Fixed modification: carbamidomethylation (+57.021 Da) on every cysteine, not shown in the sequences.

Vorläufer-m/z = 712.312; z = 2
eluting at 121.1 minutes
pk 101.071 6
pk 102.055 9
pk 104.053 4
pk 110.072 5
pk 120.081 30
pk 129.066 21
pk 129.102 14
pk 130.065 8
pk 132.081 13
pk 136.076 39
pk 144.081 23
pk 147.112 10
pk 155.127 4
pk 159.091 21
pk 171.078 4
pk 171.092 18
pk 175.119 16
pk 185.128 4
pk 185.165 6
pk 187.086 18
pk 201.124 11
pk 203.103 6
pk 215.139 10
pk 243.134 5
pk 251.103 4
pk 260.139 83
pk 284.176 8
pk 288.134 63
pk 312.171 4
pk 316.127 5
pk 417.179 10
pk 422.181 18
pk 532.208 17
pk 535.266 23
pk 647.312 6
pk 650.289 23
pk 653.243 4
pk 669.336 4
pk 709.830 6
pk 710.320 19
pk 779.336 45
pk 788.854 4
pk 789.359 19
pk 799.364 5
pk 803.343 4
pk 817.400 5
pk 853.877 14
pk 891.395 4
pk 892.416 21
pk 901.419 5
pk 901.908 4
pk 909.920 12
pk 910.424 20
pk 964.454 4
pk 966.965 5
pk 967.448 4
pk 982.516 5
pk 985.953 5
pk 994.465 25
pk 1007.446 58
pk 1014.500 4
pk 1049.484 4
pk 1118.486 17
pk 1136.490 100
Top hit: TWEDIEDISCR
Conf.: very strong
PTMs: only the fixed ones
Chemical formula: C59H90N16O23S
Explained intensity: 56%
Protein: Histone-lysine N-methyltransferase SETDB1 (SETDB1, Q15047)
Position in protein: 320-330
Neutral mass: 1422.609 Da
Fragment ions:
  1136.490 y9
  260.139 a2
  288.134 b2
  1007.446 y8
  779.336 y6
  650.289 y5
  535.266 y4
  159.091 immonium W
  892.416 y7
  422.181 y3
  1118.486 y9-18
  532.208 b4
  175.119 y1
  201.124 int IS
  417.179 b3
  215.139 int IE-28
  102.055 immonium E
  316.127 int WE
  243.134 int IE

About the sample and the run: This one is from Homo sapiens. Sample details: material: FFPE prostate tissue; extract: whole cell protein extract; method: super-SILAC spike-in, SAX fractionation, Q Exactive. Digestion: trypsin. Frag. method: HCD.